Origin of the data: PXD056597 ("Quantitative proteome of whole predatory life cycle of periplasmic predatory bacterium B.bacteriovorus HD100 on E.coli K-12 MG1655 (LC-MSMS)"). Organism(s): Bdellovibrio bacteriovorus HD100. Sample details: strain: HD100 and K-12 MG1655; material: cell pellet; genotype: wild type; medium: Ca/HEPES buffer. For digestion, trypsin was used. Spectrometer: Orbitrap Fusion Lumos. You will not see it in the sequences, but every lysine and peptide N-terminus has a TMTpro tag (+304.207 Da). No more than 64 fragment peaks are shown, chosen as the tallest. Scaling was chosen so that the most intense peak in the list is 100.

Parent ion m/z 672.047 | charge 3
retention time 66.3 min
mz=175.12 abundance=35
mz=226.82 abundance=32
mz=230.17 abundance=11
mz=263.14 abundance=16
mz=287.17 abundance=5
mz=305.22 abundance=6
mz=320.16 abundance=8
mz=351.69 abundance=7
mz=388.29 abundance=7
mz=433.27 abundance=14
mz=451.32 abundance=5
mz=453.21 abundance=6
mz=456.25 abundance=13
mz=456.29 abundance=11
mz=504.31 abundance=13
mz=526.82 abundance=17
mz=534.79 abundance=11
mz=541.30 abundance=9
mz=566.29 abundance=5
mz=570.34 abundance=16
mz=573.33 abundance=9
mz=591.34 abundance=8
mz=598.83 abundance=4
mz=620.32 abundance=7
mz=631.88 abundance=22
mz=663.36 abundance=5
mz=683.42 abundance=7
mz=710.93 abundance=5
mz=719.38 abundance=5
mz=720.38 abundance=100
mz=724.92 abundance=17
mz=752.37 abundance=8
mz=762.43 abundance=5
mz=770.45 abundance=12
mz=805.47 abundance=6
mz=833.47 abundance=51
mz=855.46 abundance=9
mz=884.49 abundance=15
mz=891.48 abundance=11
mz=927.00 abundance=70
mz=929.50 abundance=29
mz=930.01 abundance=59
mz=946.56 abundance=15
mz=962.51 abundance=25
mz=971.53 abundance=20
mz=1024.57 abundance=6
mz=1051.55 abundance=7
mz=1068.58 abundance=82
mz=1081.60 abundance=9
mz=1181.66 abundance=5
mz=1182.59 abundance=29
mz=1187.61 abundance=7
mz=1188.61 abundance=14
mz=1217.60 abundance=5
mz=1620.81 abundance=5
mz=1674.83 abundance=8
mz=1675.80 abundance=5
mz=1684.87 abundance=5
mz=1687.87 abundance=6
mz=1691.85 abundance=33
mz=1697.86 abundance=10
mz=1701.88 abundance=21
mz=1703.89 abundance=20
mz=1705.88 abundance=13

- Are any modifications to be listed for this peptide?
  No modifications to list.

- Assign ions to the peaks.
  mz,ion
720.38,b4
1068.58,y10
833.47,b5
175.12,y1
971.53,y9
570.34,y5
884.49,y8
946.56,b6
433.27,b1
504.31,b2
770.45,y7
456.29,y4
534.79,y10^2+
573.33,b3-H2O
591.34,b3
1051.55,y10-NH3
683.42,y6
805.47,a5
305.22,whole tag
1181.66,y11

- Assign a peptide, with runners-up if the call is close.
  1) QASEILPSNSINPALR (99%)

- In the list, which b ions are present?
  b1, b2, b3, b4, b5 and b6.

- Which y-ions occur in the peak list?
  y1, y4, y5, y6, y7, y8, y9, y10 and y11.